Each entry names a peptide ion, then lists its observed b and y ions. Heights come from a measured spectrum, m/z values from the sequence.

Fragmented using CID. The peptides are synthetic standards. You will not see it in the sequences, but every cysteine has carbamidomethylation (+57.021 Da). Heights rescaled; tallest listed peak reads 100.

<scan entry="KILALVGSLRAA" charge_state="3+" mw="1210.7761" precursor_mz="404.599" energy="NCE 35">
<mass_to_charge>161.0921 215.6423 242.1863 259.1583 270.1994 287.6690 317.1932 319.7336 337.2032 348.2444 355.2704 391.7604 393.7452 426.3075 430.2773 448.3024 517.3093 526.3530 539.3915 542.3478 561.8715 574.3307 638.4600 695.4814</mass_to_charge>
<RelativeIntensity>1 1 1 7 3 47 13 49 20 22 4 15 2 11 18 10 17 7 100 2 11 55 35 5</RelativeIntensity>
<ion>"y2" "y4^2" "b2" "y5^2" "b5^2" "y6^2" "y3" "b6^2" "y7^2" "b7^2" "b3" "b8^2" "y8^2" "b4" "y4" "b9^2" "y5" "b10^2" "b5" "y11^2" "b11^2" "y6" "b6" "b7"</ion>
</scan>

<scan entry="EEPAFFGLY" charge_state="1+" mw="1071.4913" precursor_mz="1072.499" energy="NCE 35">
<mass_to_charge>352.1867 427.1823 499.2551 574.2507 646.3235 717.3607 721.3192 778.3406 814.4134 891.4247 943.4560</mass_to_charge>
<RelativeIntensity>3 6 3 9 4 3 22 8 70 100 3</RelativeIntensity>
<ion>"y3" "b4" "y4" "b5" "y5" "y6" "b6" "b7" "y7" "b8" "y8"</ion>
</scan>

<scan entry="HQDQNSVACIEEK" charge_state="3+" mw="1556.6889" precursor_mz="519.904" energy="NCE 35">
<mass_to_charge>276.1554 312.1302 339.6600 355.6463 375.1786 381.1517 405.1980 424.7128 440.6990 468.2288 509.2103 577.2564 623.2532 641.7776 678.3127 706.2990 710.2852 749.3498 809.3536 848.4182 880.3907 935.4503</mass_to_charge>
<RelativeIntensity>5 3 5 36 22 2 46 10 19 4 6 5 7 5 21 9 16 100 8 14 2 1</RelativeIntensity>
<ion>"y2" "b5^2" "y5^2" "b6^2" "y6^2" "b3" "y3" "y7^2" "b8^2" "y8^2" "b4" "b10^2" "b5" "b11^2" "y5" "b12^2" "b6" "y6" "b7" "y7" "b8" "y8"</ion>
</scan>

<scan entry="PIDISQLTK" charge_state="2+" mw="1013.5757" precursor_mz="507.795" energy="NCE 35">
<mass_to_charge>211.1441 248.1605 326.1711 361.2445 439.2551 489.3031 526.2871 576.3351 654.3457 689.4192 767.4298 804.4462 868.4775 917.5302</mass_to_charge>
<RelativeIntensity>12 2 13 2 6 3 1 18 1 14 3 100 2 11</RelativeIntensity>
<ion>"b2" "y2" "b3" "y3" "b4" "y4" "b5" "y5" "b6" "y6" "b7" "y7" "b8" "y8"</ion>
</scan>

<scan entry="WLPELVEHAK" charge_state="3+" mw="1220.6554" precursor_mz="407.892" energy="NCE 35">
<mass_to_charge>292.1635 300.1707 348.7056 355.2088 461.7533 484.2514 518.2953 526.2660 583.3198 639.3501 696.4039</mass_to_charge>
<RelativeIntensity>3 14 3 1 100 6 12 1 3 1 2</RelativeIntensity>
<ion>"y5^2" "b2" "y6^2" "y3" "y8^2" "y4" "y9^2" "b4" "y5" "b5" "y6"</ion>
</scan>

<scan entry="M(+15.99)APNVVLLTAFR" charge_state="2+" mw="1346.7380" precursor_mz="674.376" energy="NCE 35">
<mass_to_charge>219.0798 322.1874 393.2245 410.2580 430.1755 494.2722 529.2439 565.3400 600.8586 607.3562 628.3123 720.4403 741.3964 819.5087 854.4804 918.5771 955.5281 1026.5652 1032.6200 1129.6729 1173.6337 1200.7100</mass_to_charge>
<RelativeIntensity>8 4 11 2 1 23 18 100 3 20 15 24 9 32 15 5 6 3 3 60 3 2</RelativeIntensity>
<ion>"b2" "y2" "y3" "y7^2" "b4" "y4" "b5" "y10^2" "y11^2" "y5" "b6" "y6" "b7" "y7" "b8" "y8" "b9" "b10" "y9" "y10" "b11" "y11"</ion>
</scan>

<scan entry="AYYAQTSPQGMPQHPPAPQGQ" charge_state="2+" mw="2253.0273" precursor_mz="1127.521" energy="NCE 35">
<mass_to_charge>398.1711 429.2092 500.2463 597.2991 694.3519 698.3144 735.3513 778.8674 785.3464 829.3750 831.4108 893.4205 913.4200 928.9390 961.9464 1010.4578 1025.9756 1054.4863 1056.5221 1067.4792 1187.5626 1198.5198 1244.5841 1423.6311 1469.6954 1556.7274 1560.6899 1657.7751 1825.8326</mass_to_charge>
<RelativeIntensity>2 9 1 7 12 3 3 3 6 17 8 4 4 14 18 9 1 13 100 2 1 30 23 2 67 23 5 6 12</RelativeIntensity>
<ion>"b3" "y4" "y5" "y6" "y7" "b6" "y14^2" "y15^2" "b7" "b15^2" "y8" "y17^2" "b17^2" "y18^2" "b18^2" "b9" "b19^2" "b20^2" "y10" "b10" "y11" "b11" "y12" "b13" "y14" "y15" "b14" "y16" "b17"</ion>
</scan>

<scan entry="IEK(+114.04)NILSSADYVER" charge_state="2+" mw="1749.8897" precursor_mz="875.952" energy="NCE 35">
<mass_to_charge>304.1616 403.2299 456.7611 485.2718 500.2771 535.7957 566.2933 599.3148 633.8199 681.3203 712.3988 724.3750 752.3574 754.8888 788.8963 819.4101 825.4828 839.3893 912.5149 926.4214 999.5469 1039.5055 1070.5841 1152.5895 1185.6110 1266.6324 1348.6743 1447.7427 1508.7704 1576.7853</mass_to_charge>
<RelativeIntensity>6 13 1 23 3 2 37 14 5 26 47 3 21 90 3 29 53 51 18 98 9 100 10 22 17 32 8 9 2 6</RelativeIntensity>
<ion>"y2" "y3" "b7^2" "b3" "b8^2" "b9^2" "y4" "b4" "y11^2" "y5" "b5" "b12^2" "y6" "y12^2" "b13^2" "y13^2" "b6" "y7" "b7" "y8" "b8" "y9" "b9" "y10" "b10" "y11" "b11" "b12" "y12" "b13"</ion>
</scan>

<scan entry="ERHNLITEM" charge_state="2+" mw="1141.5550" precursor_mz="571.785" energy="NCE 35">
<mass_to_charge>269.1300 279.1009 286.1510 325.6721 380.1486 382.2141 423.2099 432.7379 493.2327 497.2592 507.2635 537.2528 606.3167 650.3369 720.3597 763.4210 857.4186 864.4686 993.5112</mass_to_charge>
<RelativeIntensity>2 6 5 11 24 10 20 17 11 100 6 6 2 24 1 80 6 21 5</RelativeIntensity>
<ion>"b4^2" "y2" "b2" "b5^2" "y3" "b6^2" "b3" "b7^2" "y4" "b8^2" "y8^2" "b4" "y5" "b5" "y6" "b6" "y7" "b7" "b8"</ion>
</scan>

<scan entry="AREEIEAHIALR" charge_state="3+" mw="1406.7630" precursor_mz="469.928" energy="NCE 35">
<mass_to_charge>175.1190 228.1455 243.6190 288.2030 300.1610 305.1952 340.7137 357.1881 359.2401 364.6823 400.2009 405.2350 461.7771 472.3242 486.2307 525.2723 526.2984 560.7909 590.8196 599.3148 609.3831 617.3329 668.8702 680.4202 728.3574 799.3945 809.4628 936.4534</mass_to_charge>
<RelativeIntensity>18 4 2 8 6 58 100 5 83 8 3 4 28 24 18 31 2 21 9 18 25 10 2 14 80 78 4 4</RelativeIntensity>
<ion>"y1" "b2" "b4^2" "y2" "b5^2" "y5^2" "y6^2" "b3" "y3" "b6^2" "b7^2" "y7^2" "y8^2" "y4" "b4" "b9^2" "y9^2" "b10^2" "y10^2" "b5" "y5" "b11^2" "y11^2" "y6" "b6" "b7" "y7" "b8"</ion>
</scan>

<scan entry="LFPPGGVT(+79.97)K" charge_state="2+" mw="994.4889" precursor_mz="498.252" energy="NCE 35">
<mass_to_charge>147.1128 242.6120 261.1598 271.1227 319.6491 328.1268 358.2125 368.1755 427.1952 441.7097 455.2653 484.2167 512.2867 541.2382 569.3082 638.2909 668.3766 735.3437 849.3906</mass_to_charge>
<RelativeIntensity>2 1 37 1 27 59 3 100 10 8 6 5 1 2 14 6 4 86 3</RelativeIntensity>
<ion>"y1" "y4^2" "b2" "y5^2" "y6^2" "y2" "b3" "y7^2" "y3" "y8^2" "b4" "y4" "b5" "y5" "b6" "y6" "b7" "y7" "b8"</ion>
</scan>

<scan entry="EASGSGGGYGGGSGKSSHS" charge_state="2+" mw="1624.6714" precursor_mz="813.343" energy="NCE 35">
<mass_to_charge>330.1408 402.1858 417.1729 432.1725 512.2281 540.7389 545.2678 569.2496 597.7603 602.2892 603.2369 641.2764 648.7762 669.7871 689.3213 713.3031 746.3428 748.8217 760.8217 766.3002 803.3642 860.3857 937.3646 1023.4490 1024.3966 1080.4705 1081.4181 1137.4919 1194.5134 1209.5131 1281.5454 1296.5450 1338.5669 1383.5771 1425.5989</mass_to_charge>
<RelativeIntensity>2 1 7 1 1 2 7 6 22 10 12 14 1 29 8 73 23 34 100 16 3 40 5 18 13 19 11 23 15 6 5 5 2 8 3</RelativeIntensity>
<ion>"y3" "y9^2" "y4" "b5" "y11^2" "y12^2" "y5" "y13^2" "y14^2" "y6" "b8" "y15^2" "b16^2" "y16^2" "y7" "y17^2" "y8" "y18^2" "b18^2" "b9" "y9" "y10" "b12" "y11" "b13" "y12" "b14" "y13" "y14" "b15" "y15" "b16" "y16" "b17" "y17"</ion>
</scan>

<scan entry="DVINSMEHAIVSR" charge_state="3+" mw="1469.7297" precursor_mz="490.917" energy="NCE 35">
<mass_to_charge>215.1026 328.1867 361.2194 406.2247 442.2296 471.7449 474.3035 515.2609 555.7661 572.2824 605.3002 628.8244</mass_to_charge>
<RelativeIntensity>20 5 4 3 1 4 1 6 4 50 2 100</RelativeIntensity>
<ion>"b2" "b3" "y3" "y7^2" "b4" "y8^2" "y4" "y9^2" "b10^2" "y10^2" "b11^2" "y11^2"</ion>
</scan>

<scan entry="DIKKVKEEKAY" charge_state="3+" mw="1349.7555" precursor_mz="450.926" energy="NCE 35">
<mass_to_charge>229.1183 320.1529 356.7394 357.2133 381.2133 384.2003 421.2607 433.7346 485.3082 485.7820 497.7820 510.2558 549.8295 561.8295 584.3766 585.3481 618.3715 639.2985 767.3934 994.5568</mass_to_charge>
<RelativeIntensity>4 10 3 5 5 7 6 7 8 5 17 17 8 100 4 5 11 3 3 2</RelativeIntensity>
<ion>"b2" "y5^2" "b6^2" "b3" "y3" "y6^2" "b7^2" "y7^2" "b4" "b8^2" "y8^2" "y4" "b9^2" "y9^2" "b5" "b10^2" "y10^2" "y5" "y6" "y8"</ion>
</scan>